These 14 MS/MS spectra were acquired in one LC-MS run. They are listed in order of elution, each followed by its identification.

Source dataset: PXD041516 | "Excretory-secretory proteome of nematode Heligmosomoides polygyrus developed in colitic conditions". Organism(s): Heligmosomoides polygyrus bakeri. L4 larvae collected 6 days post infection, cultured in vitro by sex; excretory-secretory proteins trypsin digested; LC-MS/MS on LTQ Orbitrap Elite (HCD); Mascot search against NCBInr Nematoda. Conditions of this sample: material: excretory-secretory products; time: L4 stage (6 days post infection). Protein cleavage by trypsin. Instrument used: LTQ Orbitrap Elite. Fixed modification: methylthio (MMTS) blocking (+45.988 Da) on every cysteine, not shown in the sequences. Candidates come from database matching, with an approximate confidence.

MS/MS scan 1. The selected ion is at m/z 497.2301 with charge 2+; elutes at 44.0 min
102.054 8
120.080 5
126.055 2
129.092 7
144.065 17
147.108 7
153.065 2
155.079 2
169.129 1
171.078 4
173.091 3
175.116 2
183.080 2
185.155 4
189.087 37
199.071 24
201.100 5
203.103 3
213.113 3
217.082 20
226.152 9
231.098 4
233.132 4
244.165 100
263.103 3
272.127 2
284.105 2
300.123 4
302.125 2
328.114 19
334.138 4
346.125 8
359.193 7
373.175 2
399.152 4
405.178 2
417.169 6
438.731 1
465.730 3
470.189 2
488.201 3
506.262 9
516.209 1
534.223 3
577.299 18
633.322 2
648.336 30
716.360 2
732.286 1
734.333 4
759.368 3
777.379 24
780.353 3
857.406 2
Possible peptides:
#1 DTEAAFDPK: high
Assigned peaks: 102.054 = E immonium, 120.080 = F immonium, 189.087 = a2, 199.071 = b2-H2O, 203.103 = TE-CO internal, 217.082 = b2, 231.098 = TE internal, 244.165 = y2, 263.103 = FD internal, 272.127 = EAA internal, 328.114 = b3-H2O, 334.138 = AFD internal, 346.125 = b3, 359.193 = y3, 373.175 = TEAA internal, 399.152 = b4-H2O, 405.178 = AAFD internal, 470.189 = b5-H2O, 488.201 = b5, 506.262 = y4, 577.299 = y5, 648.336 = y6, 732.286 = b7-H2O, 759.368 = y7-H2O, 777.379 = y7

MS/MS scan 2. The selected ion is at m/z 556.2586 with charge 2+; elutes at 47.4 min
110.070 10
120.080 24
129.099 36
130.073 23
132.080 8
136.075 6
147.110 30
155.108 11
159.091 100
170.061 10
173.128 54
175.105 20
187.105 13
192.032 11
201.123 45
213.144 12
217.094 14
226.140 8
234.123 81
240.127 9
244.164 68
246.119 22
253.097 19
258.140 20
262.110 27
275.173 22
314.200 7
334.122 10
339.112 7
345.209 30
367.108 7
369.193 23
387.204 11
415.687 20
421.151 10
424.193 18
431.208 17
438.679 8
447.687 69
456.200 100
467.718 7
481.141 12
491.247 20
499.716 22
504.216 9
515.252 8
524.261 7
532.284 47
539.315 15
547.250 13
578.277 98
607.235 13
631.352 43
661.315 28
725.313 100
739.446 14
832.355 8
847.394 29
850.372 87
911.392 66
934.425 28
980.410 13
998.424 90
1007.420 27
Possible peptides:
#1 LSWM(ox)SSEQK: high
Assigned peaks: 147.110 = y1, 159.091 = W immonium, 173.128 = a2, 201.123 = b2, 275.173 = y2, 334.122 = WM(ox) internal, 369.193 = b3-H2O, 387.204 = b3, 421.151 = SWM(ox) internal, 447.687 = y7-NH3++, 456.200 = y7++, 467.718 = y8-CH4SO++, 491.247 = y4, 499.716 = y8++, 524.261 = precursor-CH4SO++, 547.250 = precursor-H2O++, 578.277 = y5, 661.315 = y6-CH4SO, 725.313 = y6, 847.394 = y7-CH4SO, 911.392 = y7, 934.425 = y8-CH4SO, 980.410 = y8-H2O, 998.424 = y8

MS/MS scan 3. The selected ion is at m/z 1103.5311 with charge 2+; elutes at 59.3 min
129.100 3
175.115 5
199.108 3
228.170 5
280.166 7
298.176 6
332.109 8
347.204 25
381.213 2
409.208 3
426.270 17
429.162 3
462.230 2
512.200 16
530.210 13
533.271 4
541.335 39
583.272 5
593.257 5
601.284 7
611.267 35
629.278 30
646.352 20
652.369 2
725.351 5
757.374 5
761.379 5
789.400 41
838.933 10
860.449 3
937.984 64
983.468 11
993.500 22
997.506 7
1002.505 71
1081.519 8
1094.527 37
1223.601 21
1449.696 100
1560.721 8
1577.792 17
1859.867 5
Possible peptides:
#1 SDEPTVKPEPEHVDIADTAR: high
Assigned peaks: 199.108 = PT internal, 228.170 = VK internal, 280.166 = PTV-H2O internal, 298.176 = PTV internal, 332.109 = b3, 347.204 = y3, 426.270 = PTVK internal, 429.162 = b4, 462.230 = y4, 512.200 = b5-H2O, 530.210 = b5, 533.271 = y5, 601.284 = a6, 611.267 = b6-H2O, 629.278 = b6, 646.352 = y6, 652.369 = PTVKPE internal, 725.351 = y13++, 757.374 = b7, 761.379 = y7, 789.400 = y14++, 838.933 = y15++, 860.449 = y8, 937.984 = y17++, 983.468 = b9, 993.500 = y18-H2O++, 997.506 = y9, 1002.505 = y18++, 1094.527 = precursor-H2O++, 1223.601 = y11, 1449.696 = y13, 1560.721 = b14, 1577.792 = y14, 1859.867 = b17

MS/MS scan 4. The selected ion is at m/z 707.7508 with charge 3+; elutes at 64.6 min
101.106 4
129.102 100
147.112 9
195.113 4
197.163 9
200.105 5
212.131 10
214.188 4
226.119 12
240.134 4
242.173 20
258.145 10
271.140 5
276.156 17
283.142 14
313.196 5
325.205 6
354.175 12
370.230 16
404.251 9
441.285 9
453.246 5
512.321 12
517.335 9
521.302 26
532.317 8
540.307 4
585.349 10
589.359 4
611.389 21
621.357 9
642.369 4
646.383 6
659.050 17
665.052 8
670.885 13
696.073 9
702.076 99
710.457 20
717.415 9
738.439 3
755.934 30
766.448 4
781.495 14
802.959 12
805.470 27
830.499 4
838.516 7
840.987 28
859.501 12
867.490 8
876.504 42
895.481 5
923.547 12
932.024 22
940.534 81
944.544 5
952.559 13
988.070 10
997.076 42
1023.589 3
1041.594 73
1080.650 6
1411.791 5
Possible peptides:
#1 KIQAAVVAGNKPNLAELKEK: high
Assigned peaks: 101.106 = a1, 129.102 = y1-H2O, 147.112 = y1, 200.105 = QA internal, 258.145 = y2-H2O, 271.140 = QAA internal, 276.156 = y2, 404.251 = y3, 441.285 = b4, 512.321 = b5, 517.335 = y4, 521.302 = y9++, 532.317 = b11-NH3++, 585.349 = y10++, 589.359 = b12++, 611.389 = b6, 642.369 = y11++, 646.383 = y5, 665.052 = y19+++, 670.885 = y12++, 702.076 = precursor-NH3+++, 710.457 = b7, 717.415 = y6, 738.439 = b15++, 755.934 = y14++, 781.495 = b8, 802.959 = b16++, 805.470 = y15++, 830.499 = y7, 838.516 = b9, 840.987 = y16++, 859.501 = b17++, 876.504 = y17++, 923.547 = b18++, 932.024 = y18-NH3++, 940.534 = y18++, 944.544 = y8, 952.559 = b10, 988.070 = b19++, 997.076 = y19++, 1023.589 = y9-H2O, 1041.594 = y9, 1080.650 = b11, 1411.791 = y13

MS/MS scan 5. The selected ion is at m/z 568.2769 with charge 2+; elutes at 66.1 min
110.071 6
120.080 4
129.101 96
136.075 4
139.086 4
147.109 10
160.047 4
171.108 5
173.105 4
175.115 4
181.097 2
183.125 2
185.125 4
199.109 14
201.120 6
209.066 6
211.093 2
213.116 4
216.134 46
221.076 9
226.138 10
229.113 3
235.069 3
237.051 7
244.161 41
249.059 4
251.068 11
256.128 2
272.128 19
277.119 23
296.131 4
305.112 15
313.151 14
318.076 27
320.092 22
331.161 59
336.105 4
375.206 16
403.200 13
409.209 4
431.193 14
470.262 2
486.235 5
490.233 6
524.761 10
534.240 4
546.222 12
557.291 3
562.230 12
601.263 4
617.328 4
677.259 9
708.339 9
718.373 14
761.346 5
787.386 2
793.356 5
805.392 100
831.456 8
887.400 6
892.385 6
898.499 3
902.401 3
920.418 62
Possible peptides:
#1 SKDPFADMPK: high
Assigned peaks: 120.080 = F immonium, 129.101 = y1-H2O, 199.109 = b2-NH3, 216.134 = b2, 313.151 = b3-H2O, 331.161 = b3, 375.206 = y3, 403.200 = y7++, 431.193 = DPFA internal, 490.233 = y4, 524.761 = y9++, 562.230 = PFADM internal, 708.339 = y6, 761.346 = b7, 787.386 = y7-H2O, 805.392 = y7, 892.385 = b8, 902.401 = y8-H2O, 920.418 = y8

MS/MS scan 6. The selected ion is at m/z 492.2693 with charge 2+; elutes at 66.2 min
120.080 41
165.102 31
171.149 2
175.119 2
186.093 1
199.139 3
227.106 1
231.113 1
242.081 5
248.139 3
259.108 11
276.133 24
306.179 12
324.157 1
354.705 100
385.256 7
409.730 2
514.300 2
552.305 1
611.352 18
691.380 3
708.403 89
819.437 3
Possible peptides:
#1 FQPPEPIR: fairly high
Assigned peaks: 120.080 = F immonium, 175.119 = y1, 248.139 = a2, 259.108 = b2-NH3, 276.133 = b2, 306.179 = y5++, 324.157 = PPE internal, 354.705 = y6++, 385.256 = y3, 409.730 = y7-H2O++, 514.300 = y4, 611.352 = y5, 691.380 = y6-NH3, 708.403 = y6, 819.437 = y7-NH3

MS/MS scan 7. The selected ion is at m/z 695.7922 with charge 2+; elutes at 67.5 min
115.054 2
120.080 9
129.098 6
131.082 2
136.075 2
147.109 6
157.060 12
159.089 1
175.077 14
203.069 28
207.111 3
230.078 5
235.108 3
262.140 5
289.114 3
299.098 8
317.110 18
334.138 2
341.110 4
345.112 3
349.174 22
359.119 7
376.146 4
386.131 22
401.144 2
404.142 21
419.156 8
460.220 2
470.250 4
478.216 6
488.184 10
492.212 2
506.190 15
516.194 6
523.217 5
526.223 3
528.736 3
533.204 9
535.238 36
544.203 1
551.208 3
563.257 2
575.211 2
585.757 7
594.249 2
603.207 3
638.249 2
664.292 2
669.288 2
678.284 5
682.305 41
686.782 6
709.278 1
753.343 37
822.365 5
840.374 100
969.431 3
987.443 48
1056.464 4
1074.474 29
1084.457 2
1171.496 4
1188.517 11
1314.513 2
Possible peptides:
#1 SDNSFSAFGESDK: high
Assigned peaks: 120.080 = F immonium, 203.069 = b2, 207.111 = SF-CO internal, 230.078 = DN internal, 235.108 = SF internal, 262.140 = y2, 289.114 = a3, 299.098 = b3-H2O, 317.110 = b3, 334.138 = FGE internal, 349.174 = y3, 376.146 = a4, 386.131 = b4-H2O, 404.142 = b4, 478.216 = y4, 523.217 = a5, 528.736 = y10-H2O++, 533.204 = b5-H2O, 535.238 = y5, 551.208 = b5, 585.757 = y11-H2O++, 638.249 = b6, 664.292 = y6-H2O, 682.305 = y6, 686.782 = precursor-H2O++, 709.278 = b7, 753.343 = y7, 822.365 = y8-H2O, 840.374 = y8, 969.431 = y9-H2O, 987.443 = y9, 1056.464 = y10-H2O, 1074.474 = y10, 1171.496 = y11-NH3, 1188.517 = y11

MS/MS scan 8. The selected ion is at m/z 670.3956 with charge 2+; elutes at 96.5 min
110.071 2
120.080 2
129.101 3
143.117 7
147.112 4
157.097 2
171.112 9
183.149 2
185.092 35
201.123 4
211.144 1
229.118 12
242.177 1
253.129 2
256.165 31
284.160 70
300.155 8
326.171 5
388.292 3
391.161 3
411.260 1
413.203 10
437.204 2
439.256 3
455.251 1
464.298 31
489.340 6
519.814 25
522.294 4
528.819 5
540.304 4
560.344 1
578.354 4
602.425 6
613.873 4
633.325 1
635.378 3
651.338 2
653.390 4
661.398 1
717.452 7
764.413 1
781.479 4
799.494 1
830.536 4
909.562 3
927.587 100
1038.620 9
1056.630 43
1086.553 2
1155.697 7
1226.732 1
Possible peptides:
#1 (ac)-AAVEPIDITLKK: high
Assigned peaks: 129.101 = y1-H2O, 143.117 = AV-CO internal, 147.112 = y1, 157.097 = a2, 171.112 = AV internal, 183.149 = PI-CO internal, 185.092 = b2, 201.123 = VE-CO internal, 211.144 = PI internal, 229.118 = VE internal, 256.165 = a3, 284.160 = b3, 300.155 = AVE internal, 326.171 = VEP internal, 388.292 = y3, 413.203 = b4, 439.256 = VEPI internal, 464.298 = y8++, 489.340 = y4, 519.814 = y9-H2O++, 528.819 = y9++, 540.304 = PIDIT internal, 578.354 = y10++, 602.425 = y5, 613.873 = y11++, 653.390 = PIDITL internal, 717.452 = y6, 830.536 = y7, 927.587 = y8, 1038.620 = y9-H2O, 1056.630 = y9, 1155.697 = y10, 1226.732 = y11

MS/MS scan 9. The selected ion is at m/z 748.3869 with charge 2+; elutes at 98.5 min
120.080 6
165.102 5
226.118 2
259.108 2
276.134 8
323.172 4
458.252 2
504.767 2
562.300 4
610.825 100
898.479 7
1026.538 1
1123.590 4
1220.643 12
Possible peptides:
#1 FQPPQPITEPWR: fairly high
Assigned peaks: 120.080 = F immonium, 226.118 = QP internal, 259.108 = b2-NH3, 276.134 = b2, 323.172 = QPP internal, 458.252 = y3, 504.767 = y8-H2O++, 562.300 = y9++, 610.825 = y10++, 898.479 = y7, 1026.538 = y8, 1123.590 = y9, 1220.643 = y10

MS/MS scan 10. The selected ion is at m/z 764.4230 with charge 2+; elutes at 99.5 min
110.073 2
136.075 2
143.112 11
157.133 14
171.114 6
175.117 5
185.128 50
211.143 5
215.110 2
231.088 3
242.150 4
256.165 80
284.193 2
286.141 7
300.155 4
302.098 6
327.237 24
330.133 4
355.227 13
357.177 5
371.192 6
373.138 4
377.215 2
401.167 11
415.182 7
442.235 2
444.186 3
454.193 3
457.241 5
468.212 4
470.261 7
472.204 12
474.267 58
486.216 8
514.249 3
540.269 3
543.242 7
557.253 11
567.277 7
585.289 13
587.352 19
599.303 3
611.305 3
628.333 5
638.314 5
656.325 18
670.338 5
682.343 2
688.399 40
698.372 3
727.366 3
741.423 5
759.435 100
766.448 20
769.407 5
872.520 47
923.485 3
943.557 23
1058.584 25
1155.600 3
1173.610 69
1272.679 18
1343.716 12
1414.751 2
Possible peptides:
#1 LAAVDDAIATLPTTR: high
Assigned peaks: 157.133 = a2, 171.114 = AV internal, 175.117 = y1, 185.128 = b2, 211.143 = LP internal, 242.150 = AAV internal, 256.165 = b3, 286.141 = AVD internal, 300.155 = DAI internal, 302.098 = DDA internal, 357.177 = AAVD internal, 371.192 = DAIA internal, 377.215 = y3, 401.167 = AVDD internal, 415.182 = DDAI internal, 457.241 = y4-NH3, 470.261 = b5, 474.267 = y4, 567.277 = b6-H2O, 585.289 = b6, 587.352 = y5, 628.333 = y12-NH3++, 638.314 = b7-H2O, 656.325 = b7, 688.399 = y6, 741.423 = y7-H2O, 759.435 = y7, 769.407 = b8, 872.520 = y8, 923.485 = b10-H2O, 943.557 = y9, 1058.584 = y10, 1155.600 = y11-H2O, 1173.610 = y11, 1272.679 = y12, 1343.716 = y13, 1414.751 = y14

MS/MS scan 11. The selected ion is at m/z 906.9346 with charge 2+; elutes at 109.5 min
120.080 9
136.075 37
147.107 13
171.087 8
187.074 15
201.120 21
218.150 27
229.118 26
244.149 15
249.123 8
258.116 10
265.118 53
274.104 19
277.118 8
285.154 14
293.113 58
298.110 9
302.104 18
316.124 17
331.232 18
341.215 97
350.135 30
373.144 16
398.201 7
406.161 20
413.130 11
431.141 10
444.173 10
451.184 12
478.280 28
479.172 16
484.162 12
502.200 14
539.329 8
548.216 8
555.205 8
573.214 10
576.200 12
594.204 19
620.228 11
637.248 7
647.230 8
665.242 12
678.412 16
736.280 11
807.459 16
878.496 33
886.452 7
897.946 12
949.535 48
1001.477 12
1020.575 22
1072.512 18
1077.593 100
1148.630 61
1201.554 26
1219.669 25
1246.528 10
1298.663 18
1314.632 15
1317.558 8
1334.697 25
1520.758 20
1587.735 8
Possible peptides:
#1 YEGEDAAGAAAESLFIAK: high
Assigned peaks: 120.080 = F immonium, 136.075 = Y immonium, 201.120 = y2-NH3, 218.150 = y2, 265.118 = a2, 293.113 = b2, 331.232 = y3, 350.135 = b3, 431.141 = EGED internal, 451.184 = a4, 479.172 = b4, 576.200 = b5-H2O, 594.204 = b5, 637.248 = a6, 647.230 = b6-H2O, 665.242 = b6, 678.412 = y6, 736.280 = b7, 807.459 = y7, 878.496 = y8, 949.535 = y9, 1020.575 = y10, 1077.593 = y11, 1148.630 = y12, 1219.669 = y13, 1317.558 = b14-H2O, 1334.697 = y14, 1520.758 = y16

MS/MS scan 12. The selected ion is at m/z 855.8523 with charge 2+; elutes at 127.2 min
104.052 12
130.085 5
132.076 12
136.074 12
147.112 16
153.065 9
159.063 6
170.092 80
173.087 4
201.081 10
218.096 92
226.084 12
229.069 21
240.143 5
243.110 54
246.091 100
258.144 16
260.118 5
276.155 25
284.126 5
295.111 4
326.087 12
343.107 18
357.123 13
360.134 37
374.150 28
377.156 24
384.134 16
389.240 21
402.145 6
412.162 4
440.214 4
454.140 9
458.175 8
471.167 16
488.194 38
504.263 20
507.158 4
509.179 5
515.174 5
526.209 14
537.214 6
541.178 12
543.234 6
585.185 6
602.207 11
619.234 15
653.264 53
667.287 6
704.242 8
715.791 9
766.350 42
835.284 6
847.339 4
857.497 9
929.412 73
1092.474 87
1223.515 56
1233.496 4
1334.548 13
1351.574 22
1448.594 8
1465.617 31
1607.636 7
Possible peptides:
#1 NMNQMYYICDIEK: high
Assigned peaks: 104.052 = M immonium, 130.085 = y1-NH3, 136.074 = Y immonium, 147.112 = y1, 218.096 = a2, 243.110 = NQ internal, 246.091 = b2, 258.144 = y2-H2O, 276.155 = y2, 295.111 = MY internal, 343.107 = b3-NH3, 360.134 = b3, 374.150 = MNQ internal, 389.240 = y3, 458.175 = MYY internal, 471.167 = b4-NH3, 488.194 = b4, 504.263 = y4, 507.158 = CDIE internal, 537.214 = NQMY internal, 541.178 = YICD internal, 602.207 = b5-NH3, 619.234 = b5, 653.264 = y5, 667.287 = y10-H2O++, 766.350 = y6, 847.339 = precursor-NH3++, 929.412 = y7, 1092.474 = y8, 1223.515 = y9, 1334.548 = y10-NH3, 1351.574 = y10, 1448.594 = y11-NH3, 1465.617 = y11

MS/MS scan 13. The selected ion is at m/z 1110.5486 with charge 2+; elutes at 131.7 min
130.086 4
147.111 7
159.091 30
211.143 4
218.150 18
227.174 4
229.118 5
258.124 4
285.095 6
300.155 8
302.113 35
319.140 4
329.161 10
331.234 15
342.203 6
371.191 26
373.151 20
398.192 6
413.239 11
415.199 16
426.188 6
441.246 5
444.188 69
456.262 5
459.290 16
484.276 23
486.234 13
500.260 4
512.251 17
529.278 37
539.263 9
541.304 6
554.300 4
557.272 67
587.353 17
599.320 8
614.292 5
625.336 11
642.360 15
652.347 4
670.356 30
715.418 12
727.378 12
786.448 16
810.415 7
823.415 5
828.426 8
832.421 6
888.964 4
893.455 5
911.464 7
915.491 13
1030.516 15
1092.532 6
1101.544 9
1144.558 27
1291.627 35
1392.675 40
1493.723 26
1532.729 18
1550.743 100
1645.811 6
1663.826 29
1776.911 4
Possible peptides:
#1 AAWDLLGTTFNDEAQQQLAK: high
Assigned peaks: 130.086 = y1-NH3, 147.111 = y1, 159.091 = W immonium, 218.150 = y2, 227.174 = LL internal, 229.118 = DL internal, 258.124 = AW internal, 302.113 = WD internal, 329.161 = b3, 331.234 = y3, 342.203 = DLL internal, 373.151 = AWD internal, 415.199 = WDL internal, 441.246 = QQLA internal, 444.188 = b4, 459.290 = y4, 486.234 = AWDL internal, 529.278 = a5, 539.263 = b5-H2O, 557.272 = b5, 587.353 = y5, 642.360 = a6, 652.347 = b6-H2O, 670.356 = b6, 727.378 = b7, 786.448 = y7, 810.415 = b8-H2O, 823.415 = y15-H2O++, 828.426 = b8, 832.421 = y15++, 888.964 = y16++, 911.464 = b9-H2O, 915.491 = y8, 1030.516 = y9, 1101.544 = precursor-H2O++, 1144.558 = y10, 1291.627 = y11, 1392.675 = y12, 1493.723 = y13, 1532.729 = y14-H2O, 1550.743 = y14, 1645.811 = y15-H2O, 1663.826 = y15, 1776.911 = y16

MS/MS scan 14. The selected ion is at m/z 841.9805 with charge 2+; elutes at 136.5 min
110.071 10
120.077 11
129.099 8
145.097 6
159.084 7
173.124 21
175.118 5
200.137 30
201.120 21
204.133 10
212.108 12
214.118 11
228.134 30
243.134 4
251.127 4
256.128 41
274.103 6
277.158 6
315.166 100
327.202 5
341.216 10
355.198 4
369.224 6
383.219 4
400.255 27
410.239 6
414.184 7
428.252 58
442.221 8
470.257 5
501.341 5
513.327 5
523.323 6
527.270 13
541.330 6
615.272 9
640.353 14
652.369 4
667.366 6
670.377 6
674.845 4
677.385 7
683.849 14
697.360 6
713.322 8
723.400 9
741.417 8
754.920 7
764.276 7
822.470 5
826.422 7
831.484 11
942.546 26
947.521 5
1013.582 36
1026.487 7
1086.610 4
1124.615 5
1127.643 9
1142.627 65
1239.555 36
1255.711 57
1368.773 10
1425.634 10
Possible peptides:
#1 TVNIIEAVPNMALLGK: high
Assigned peaks: 201.120 = b2, 204.133 = y2, 214.118 = VN internal, 228.134 = NI internal, 243.134 = IE internal, 315.166 = b3, 327.202 = VNI internal, 341.216 = NII internal, 400.255 = a4, 410.239 = b4-H2O, 414.184 = PNMA internal, 428.252 = b4, 501.341 = y5, 523.323 = b5-H2O, 541.330 = b5, 640.353 = PNMALL internal, 652.369 = b6-H2O, 670.377 = b6, 723.400 = b7-H2O, 741.417 = b7, 822.470 = b8-H2O, 942.546 = y9, 1013.582 = y10, 1124.615 = y11-H2O, 1142.627 = y11, 1255.711 = y12